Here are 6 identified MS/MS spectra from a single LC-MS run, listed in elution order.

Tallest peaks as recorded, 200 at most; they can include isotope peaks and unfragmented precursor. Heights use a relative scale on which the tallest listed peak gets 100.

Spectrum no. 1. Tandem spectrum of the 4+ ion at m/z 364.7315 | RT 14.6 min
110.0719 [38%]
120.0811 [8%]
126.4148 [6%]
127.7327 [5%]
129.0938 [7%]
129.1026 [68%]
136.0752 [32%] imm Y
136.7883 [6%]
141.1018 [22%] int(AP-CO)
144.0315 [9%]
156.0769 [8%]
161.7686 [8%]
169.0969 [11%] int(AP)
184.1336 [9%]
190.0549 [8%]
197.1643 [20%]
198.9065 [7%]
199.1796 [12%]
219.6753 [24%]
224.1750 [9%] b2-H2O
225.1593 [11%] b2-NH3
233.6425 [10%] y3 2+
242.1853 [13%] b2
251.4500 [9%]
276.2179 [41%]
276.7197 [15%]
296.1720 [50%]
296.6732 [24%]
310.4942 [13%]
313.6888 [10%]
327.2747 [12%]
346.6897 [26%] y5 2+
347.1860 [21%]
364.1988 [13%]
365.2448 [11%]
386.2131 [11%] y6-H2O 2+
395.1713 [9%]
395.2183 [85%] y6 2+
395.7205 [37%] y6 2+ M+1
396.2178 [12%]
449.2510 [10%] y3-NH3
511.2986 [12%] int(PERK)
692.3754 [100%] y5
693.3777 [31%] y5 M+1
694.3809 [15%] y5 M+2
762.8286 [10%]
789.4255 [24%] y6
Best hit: KIKIIAPPERKY
Certainty: high, 90%
Precursor error: -0.3 ppm
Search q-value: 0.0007
Termini: one end was not made by the enzyme

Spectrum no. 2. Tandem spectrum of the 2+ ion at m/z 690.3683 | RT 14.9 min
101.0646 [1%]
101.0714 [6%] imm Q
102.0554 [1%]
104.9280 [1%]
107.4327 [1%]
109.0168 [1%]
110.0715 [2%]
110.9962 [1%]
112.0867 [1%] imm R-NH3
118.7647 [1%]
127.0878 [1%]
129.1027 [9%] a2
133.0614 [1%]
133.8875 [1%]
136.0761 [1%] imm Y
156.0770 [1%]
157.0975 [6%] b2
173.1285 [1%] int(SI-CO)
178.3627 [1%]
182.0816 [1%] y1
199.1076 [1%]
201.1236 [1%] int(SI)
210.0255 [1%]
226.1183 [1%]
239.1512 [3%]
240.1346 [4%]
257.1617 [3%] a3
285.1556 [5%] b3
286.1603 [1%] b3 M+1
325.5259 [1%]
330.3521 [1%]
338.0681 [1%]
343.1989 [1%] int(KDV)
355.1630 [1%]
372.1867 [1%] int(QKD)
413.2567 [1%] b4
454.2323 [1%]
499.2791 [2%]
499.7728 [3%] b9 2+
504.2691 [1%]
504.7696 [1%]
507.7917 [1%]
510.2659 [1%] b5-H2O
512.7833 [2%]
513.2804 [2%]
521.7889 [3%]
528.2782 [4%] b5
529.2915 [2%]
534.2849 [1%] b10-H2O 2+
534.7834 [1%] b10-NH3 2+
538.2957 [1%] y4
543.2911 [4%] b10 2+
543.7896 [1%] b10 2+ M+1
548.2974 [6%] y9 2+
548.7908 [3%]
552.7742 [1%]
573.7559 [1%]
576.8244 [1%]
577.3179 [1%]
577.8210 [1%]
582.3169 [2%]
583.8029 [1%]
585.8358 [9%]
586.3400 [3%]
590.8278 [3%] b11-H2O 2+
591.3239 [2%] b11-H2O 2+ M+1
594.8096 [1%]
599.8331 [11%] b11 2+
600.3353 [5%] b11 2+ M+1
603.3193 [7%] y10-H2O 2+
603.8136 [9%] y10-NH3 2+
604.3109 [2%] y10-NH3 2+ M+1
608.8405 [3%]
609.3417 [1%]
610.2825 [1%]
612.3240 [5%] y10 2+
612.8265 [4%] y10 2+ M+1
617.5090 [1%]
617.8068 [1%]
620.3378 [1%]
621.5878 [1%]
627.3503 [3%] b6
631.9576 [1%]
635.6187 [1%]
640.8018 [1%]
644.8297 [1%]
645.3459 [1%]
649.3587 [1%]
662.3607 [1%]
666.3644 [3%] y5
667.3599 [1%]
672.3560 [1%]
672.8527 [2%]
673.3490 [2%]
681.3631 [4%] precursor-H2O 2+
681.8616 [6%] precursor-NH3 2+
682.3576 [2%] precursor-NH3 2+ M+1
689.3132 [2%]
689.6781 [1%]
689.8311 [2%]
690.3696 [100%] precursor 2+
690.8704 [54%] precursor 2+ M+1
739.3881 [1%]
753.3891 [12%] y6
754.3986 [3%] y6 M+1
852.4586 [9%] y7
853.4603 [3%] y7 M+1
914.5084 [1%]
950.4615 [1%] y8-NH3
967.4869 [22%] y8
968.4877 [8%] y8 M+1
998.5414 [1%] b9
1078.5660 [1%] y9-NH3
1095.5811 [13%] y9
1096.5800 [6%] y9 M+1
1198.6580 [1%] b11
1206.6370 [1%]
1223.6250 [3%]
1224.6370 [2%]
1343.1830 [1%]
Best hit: GVQKDVSQRSIY
Certainty: very high, 99%
Precursor error: +1.1 ppm
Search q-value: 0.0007
Species: Homo sapiens
Termini: one end was not made by the enzyme

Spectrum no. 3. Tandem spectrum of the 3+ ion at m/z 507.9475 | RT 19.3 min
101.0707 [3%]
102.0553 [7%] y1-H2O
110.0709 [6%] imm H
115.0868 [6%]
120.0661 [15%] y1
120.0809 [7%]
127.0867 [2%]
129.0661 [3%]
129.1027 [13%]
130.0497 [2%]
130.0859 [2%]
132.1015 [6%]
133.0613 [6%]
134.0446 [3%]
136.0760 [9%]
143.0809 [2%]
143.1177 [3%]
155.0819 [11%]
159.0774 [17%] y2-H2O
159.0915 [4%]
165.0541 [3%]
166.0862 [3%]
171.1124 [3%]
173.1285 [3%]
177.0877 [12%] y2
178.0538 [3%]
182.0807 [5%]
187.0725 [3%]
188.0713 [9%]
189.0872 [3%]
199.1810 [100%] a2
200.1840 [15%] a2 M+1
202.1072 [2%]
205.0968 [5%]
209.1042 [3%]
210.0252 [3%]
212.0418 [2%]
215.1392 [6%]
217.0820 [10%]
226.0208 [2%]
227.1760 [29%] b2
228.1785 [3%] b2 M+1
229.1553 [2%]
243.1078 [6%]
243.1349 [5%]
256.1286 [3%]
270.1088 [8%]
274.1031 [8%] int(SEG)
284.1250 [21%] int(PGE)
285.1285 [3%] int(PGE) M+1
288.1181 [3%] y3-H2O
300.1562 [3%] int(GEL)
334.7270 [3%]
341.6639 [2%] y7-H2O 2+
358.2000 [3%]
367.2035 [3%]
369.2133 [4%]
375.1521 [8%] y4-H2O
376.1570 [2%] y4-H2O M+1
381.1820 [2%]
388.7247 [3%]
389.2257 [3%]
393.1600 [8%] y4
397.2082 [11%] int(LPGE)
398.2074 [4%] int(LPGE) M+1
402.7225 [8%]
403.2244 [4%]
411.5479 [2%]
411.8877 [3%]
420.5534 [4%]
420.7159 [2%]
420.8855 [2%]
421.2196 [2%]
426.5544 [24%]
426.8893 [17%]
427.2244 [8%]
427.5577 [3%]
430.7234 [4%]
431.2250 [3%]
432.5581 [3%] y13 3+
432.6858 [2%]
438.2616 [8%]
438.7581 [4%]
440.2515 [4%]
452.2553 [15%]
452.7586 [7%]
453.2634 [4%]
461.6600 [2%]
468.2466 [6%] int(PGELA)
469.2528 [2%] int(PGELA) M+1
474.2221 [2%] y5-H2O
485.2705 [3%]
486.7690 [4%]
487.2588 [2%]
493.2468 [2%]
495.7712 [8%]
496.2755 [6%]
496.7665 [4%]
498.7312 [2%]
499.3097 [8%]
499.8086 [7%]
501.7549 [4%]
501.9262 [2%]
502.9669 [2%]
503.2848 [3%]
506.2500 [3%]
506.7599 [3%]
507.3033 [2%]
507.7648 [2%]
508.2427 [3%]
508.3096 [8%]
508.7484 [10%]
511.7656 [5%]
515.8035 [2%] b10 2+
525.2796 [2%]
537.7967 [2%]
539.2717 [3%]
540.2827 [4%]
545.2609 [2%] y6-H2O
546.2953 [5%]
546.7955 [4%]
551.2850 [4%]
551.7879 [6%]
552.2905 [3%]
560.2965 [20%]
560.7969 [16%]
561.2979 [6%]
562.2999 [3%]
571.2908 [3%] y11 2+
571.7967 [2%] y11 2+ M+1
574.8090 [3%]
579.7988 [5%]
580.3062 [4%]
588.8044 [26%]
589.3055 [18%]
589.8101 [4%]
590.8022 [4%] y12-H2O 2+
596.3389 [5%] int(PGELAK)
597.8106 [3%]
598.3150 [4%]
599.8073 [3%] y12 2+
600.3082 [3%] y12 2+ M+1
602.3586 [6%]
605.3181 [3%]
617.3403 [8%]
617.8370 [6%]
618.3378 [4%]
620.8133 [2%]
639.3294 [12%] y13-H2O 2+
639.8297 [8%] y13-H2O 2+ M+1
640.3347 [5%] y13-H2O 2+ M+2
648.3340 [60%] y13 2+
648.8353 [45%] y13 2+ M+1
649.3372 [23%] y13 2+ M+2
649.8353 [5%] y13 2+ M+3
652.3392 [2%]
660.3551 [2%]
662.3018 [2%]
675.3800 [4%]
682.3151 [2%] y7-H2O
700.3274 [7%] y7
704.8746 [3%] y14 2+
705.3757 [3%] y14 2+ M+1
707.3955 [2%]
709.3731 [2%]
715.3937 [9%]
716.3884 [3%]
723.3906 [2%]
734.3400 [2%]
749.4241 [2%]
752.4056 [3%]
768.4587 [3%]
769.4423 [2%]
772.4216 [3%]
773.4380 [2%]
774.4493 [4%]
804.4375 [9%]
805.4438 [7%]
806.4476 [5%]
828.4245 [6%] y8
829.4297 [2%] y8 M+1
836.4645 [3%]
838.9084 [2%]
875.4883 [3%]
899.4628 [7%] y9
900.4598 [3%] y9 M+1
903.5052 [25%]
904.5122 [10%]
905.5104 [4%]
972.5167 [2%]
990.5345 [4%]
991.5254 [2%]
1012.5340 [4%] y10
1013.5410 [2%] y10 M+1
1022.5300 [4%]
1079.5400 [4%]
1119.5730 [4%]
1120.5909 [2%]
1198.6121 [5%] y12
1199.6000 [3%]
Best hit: LLPGELAKHAVSEGT
Certainty: very high, 99%
Precursor error: +0.5 ppm
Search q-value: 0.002
Termini: one end was not made by the enzyme

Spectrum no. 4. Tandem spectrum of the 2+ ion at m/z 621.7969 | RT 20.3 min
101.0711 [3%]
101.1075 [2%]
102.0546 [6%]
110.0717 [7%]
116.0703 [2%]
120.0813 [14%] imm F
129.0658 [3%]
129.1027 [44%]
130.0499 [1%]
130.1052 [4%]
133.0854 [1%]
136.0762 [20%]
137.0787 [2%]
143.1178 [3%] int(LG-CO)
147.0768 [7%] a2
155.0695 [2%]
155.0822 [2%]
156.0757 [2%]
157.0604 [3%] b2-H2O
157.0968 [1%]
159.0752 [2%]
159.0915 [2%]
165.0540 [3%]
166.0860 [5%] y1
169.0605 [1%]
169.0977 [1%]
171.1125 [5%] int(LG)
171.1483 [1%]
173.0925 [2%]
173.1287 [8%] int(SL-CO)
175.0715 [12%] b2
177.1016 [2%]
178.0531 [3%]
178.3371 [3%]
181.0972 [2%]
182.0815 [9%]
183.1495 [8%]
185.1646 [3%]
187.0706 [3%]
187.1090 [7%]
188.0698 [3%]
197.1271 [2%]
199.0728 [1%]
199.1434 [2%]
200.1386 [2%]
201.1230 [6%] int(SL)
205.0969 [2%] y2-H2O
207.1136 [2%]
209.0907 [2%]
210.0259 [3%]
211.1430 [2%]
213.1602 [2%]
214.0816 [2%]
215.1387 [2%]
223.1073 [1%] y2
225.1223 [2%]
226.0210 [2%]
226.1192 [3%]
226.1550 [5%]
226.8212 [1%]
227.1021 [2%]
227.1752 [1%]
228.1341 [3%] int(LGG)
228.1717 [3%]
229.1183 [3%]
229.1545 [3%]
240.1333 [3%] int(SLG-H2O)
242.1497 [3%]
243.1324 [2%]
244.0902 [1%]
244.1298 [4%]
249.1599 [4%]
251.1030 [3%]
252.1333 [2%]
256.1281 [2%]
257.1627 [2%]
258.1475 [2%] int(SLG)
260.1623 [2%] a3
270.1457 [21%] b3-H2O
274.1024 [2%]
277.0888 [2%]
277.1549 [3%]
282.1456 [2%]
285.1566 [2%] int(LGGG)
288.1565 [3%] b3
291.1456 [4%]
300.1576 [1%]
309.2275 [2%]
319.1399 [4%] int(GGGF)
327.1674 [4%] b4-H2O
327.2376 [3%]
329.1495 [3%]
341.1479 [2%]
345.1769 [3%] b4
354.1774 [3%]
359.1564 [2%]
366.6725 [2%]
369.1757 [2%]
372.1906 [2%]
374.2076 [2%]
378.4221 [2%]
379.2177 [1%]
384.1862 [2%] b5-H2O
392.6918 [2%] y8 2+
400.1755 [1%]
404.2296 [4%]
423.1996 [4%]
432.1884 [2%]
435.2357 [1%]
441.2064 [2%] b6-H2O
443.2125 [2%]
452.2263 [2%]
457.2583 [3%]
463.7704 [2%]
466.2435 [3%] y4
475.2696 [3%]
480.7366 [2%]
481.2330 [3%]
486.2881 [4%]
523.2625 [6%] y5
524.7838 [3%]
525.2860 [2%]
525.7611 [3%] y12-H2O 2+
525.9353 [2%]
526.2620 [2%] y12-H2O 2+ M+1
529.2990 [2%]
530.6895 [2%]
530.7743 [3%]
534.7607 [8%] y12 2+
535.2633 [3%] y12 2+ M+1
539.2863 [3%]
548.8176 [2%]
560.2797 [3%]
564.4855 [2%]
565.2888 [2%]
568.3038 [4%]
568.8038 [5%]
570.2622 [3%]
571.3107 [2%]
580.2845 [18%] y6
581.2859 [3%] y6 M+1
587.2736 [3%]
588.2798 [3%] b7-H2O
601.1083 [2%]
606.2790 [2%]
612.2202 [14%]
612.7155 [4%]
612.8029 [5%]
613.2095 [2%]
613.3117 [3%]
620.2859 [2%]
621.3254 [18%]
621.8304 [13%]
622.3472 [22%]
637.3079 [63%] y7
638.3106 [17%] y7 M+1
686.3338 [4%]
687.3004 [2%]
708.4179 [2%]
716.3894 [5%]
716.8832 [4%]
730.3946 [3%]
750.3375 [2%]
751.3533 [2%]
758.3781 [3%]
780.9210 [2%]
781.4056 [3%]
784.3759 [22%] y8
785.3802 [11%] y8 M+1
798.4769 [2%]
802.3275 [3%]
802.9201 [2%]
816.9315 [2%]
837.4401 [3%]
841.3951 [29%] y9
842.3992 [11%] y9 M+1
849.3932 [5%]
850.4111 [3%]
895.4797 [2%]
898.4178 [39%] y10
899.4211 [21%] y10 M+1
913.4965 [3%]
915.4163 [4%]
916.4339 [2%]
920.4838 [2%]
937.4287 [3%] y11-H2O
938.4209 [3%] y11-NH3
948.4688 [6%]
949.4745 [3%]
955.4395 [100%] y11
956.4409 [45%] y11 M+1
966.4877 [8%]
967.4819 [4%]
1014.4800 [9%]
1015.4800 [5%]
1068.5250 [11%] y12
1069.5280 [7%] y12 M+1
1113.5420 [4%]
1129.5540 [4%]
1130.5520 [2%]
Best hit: SSLGGGFGGGSRGF
Certainty: very high, 99%
Precursor error: +0.3 ppm
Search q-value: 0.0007
Species: Homo sapiens
Termini: one end was not made by the enzyme

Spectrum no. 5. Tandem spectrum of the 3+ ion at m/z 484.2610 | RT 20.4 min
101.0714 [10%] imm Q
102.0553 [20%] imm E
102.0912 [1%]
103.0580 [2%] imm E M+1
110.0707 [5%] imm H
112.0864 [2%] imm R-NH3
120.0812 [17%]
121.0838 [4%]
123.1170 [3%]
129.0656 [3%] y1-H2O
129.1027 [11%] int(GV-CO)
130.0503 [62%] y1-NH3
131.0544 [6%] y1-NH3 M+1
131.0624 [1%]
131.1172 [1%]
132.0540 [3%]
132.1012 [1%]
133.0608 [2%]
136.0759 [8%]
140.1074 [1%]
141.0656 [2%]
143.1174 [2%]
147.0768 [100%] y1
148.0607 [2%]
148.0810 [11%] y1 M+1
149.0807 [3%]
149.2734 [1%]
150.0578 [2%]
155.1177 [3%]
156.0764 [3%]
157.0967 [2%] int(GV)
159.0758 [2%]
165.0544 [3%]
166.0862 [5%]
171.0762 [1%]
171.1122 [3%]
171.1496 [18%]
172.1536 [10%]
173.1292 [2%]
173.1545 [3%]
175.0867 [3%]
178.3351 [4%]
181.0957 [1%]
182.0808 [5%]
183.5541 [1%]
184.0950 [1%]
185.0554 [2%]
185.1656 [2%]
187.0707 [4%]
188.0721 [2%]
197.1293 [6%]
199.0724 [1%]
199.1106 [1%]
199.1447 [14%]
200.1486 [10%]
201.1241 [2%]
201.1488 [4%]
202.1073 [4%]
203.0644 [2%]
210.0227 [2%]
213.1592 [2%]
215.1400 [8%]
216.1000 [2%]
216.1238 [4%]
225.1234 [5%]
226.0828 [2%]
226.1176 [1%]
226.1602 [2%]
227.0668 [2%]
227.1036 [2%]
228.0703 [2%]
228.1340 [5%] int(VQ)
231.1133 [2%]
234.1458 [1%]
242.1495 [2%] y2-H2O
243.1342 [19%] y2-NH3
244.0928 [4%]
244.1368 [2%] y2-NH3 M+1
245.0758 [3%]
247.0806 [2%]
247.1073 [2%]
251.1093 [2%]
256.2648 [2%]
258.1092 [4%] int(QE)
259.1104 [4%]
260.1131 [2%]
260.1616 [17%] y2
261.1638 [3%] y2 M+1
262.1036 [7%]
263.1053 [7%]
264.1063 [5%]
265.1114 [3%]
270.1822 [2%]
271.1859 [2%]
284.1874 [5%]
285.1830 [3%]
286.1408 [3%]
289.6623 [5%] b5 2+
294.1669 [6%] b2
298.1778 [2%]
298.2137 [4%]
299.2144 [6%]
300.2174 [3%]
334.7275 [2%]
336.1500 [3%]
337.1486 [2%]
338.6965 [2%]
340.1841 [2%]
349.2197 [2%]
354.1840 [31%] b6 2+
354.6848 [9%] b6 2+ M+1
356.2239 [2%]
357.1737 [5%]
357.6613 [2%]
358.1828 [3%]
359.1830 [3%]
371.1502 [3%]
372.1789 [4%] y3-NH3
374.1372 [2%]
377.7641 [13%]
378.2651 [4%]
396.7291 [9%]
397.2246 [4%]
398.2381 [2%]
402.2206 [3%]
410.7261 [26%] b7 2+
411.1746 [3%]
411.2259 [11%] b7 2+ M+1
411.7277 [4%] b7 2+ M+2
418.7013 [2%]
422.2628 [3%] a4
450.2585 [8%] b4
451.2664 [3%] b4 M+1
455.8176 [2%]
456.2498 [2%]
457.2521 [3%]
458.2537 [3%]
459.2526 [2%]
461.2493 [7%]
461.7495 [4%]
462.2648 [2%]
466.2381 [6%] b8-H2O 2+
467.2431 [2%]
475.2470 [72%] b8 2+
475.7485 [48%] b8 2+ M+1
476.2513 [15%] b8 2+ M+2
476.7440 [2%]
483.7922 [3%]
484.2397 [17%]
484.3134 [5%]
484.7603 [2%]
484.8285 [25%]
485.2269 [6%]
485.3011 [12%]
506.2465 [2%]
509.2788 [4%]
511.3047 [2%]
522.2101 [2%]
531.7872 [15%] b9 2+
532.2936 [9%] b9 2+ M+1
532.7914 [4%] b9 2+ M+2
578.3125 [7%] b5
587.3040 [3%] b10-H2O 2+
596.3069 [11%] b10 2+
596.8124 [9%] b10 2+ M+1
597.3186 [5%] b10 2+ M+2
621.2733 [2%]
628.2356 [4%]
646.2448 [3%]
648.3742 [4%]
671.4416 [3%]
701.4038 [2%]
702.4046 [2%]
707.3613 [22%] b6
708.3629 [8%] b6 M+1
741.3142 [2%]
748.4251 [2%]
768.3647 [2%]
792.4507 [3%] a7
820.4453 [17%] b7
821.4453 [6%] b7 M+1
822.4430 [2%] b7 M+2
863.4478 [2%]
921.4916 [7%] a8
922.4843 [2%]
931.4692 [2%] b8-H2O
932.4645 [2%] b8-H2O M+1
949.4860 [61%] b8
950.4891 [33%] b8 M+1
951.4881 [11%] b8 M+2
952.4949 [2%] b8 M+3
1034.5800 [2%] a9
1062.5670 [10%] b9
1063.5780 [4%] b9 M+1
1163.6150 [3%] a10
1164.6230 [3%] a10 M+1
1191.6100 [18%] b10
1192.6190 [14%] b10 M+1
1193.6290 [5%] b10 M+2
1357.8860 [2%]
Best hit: RHGVQELEIELQ
Certainty: very high, 99%
Precursor error: +2.5 ppm
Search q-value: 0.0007
Species: Homo sapiens
Termini: one end was not made by the enzyme

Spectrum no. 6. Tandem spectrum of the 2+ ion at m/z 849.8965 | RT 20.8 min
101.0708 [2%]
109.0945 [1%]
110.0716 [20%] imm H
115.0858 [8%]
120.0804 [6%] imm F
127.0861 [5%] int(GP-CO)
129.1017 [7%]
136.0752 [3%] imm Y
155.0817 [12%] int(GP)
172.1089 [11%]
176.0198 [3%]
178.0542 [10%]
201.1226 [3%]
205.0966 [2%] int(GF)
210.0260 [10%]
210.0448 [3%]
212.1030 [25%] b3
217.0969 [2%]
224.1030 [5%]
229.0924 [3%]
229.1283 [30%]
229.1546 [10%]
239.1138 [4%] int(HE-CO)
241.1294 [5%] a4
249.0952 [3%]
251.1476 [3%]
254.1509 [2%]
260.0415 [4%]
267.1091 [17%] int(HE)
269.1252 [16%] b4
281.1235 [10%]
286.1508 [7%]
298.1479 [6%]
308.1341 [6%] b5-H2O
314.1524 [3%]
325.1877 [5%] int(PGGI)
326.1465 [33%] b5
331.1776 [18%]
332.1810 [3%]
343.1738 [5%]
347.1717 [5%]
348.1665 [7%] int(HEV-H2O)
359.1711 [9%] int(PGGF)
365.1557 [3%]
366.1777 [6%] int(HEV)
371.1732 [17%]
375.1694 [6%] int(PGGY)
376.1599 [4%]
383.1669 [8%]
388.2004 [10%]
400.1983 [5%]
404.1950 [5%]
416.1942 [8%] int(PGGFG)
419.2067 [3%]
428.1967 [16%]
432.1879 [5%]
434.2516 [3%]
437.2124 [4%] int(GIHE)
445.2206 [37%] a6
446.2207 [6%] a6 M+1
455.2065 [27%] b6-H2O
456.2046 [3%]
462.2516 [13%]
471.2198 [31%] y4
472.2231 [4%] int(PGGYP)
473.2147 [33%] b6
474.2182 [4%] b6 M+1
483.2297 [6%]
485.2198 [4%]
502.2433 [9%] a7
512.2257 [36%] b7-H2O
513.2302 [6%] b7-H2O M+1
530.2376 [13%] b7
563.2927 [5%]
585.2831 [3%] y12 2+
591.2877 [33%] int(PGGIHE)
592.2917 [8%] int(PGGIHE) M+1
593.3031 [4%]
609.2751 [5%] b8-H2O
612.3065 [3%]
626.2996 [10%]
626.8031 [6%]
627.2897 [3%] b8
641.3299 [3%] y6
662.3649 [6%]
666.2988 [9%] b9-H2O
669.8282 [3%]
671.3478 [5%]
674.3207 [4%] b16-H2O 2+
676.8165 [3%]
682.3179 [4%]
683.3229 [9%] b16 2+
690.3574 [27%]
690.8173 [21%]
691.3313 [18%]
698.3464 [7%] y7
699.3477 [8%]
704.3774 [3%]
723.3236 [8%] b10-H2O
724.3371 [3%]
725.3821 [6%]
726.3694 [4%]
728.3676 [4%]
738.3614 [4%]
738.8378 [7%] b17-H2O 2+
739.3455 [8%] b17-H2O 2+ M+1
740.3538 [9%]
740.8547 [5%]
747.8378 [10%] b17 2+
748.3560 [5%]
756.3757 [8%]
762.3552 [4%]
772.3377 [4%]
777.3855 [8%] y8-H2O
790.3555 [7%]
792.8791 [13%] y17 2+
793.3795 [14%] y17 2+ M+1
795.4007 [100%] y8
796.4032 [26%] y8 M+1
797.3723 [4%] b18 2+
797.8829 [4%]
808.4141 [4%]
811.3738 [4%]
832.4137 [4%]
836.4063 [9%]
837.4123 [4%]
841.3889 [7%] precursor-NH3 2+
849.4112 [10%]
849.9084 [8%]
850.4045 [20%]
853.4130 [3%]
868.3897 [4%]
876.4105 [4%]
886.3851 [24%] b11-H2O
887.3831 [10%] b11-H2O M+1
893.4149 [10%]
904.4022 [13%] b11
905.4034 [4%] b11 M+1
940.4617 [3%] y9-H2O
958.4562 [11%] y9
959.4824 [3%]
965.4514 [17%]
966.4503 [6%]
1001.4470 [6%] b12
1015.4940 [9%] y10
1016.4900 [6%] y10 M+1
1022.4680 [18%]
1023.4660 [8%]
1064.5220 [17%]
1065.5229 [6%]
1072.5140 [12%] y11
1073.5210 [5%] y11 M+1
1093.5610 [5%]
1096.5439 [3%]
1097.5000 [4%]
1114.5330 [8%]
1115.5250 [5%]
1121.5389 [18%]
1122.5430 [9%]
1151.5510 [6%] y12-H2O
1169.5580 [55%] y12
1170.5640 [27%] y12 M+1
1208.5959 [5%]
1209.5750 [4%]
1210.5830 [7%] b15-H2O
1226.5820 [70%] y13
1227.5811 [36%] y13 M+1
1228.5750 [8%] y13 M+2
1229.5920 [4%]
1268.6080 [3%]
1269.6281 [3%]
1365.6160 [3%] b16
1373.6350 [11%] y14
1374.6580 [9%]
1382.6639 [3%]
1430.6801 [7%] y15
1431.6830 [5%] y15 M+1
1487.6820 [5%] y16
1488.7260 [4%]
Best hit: GGPGGFGPGGYPGGIHEVS
Certainty: very high, 99%
Precursor error: -0.8 ppm
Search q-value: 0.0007
Species: Homo sapiens
Termini: one end was not made by the enzyme

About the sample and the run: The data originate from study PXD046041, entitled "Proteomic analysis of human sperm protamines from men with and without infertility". The sample was prepared from Homo sapiens. Hypotonic sperm lysis, reduction/alkylation, HCl acid extraction and TCA precipitation of protamines; SDS-PAGE protamine 1/2 bands digested with trypsin, chymotrypsin or elastase; nanoLC C18 30 min gradient, Orbitrap Fusion Lumos data-dependent MS/MS. Sample conditions: material: sperm; extract: acid-extracted protamines, gel bands of protamine 1 and 2. The proteins were cleaved with chymotrypsin. Instrument of acquisition: Orbitrap Fusion Lumos.